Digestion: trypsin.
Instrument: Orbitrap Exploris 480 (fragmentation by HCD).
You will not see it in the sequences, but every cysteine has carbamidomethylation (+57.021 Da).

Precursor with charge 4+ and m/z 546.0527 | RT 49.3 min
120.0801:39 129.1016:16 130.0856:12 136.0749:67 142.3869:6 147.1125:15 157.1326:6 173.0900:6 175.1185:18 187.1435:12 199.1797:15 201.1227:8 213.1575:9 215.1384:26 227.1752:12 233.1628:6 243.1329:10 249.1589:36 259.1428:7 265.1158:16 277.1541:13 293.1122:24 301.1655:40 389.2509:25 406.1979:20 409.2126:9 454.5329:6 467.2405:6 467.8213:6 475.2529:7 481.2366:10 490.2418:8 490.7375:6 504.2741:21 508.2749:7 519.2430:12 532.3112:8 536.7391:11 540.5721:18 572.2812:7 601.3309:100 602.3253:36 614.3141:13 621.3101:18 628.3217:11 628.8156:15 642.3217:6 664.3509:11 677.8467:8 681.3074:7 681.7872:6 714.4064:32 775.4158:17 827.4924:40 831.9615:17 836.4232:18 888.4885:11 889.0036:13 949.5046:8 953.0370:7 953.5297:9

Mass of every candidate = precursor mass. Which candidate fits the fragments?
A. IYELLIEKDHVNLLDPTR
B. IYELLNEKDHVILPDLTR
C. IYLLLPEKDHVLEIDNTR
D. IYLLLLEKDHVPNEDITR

Result: B, IYELLNEKDHVILPDLTR.

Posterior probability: 0.99
Fragment matches: 136.0749 immonium Y; 175.1185 y1; 187.1435 LT-CO internal; 199.1797 LL-CO internal; 213.1575 VI internal; 215.1384 LT internal; 227.1752 LL internal; 243.1329 EL internal; 249.1589 a2; 259.1428 b2-H2O; 265.1158 YE-CO internal; 277.1541 b2; 293.1122 YE internal; 301.1655 y5²⁺; 389.2509 y3; 406.1979 b3; 504.2741 y4; 532.3112 y9²⁺; 601.3309 y5; 628.3217 b10²⁺; 677.8467 b11²⁺; 714.4064 y6; 775.4158 y13²⁺; 827.4924 y7; 831.9615 y14²⁺; 888.4885 y15²⁺; 953.0370 y16²⁺; 953.5297 b16²⁺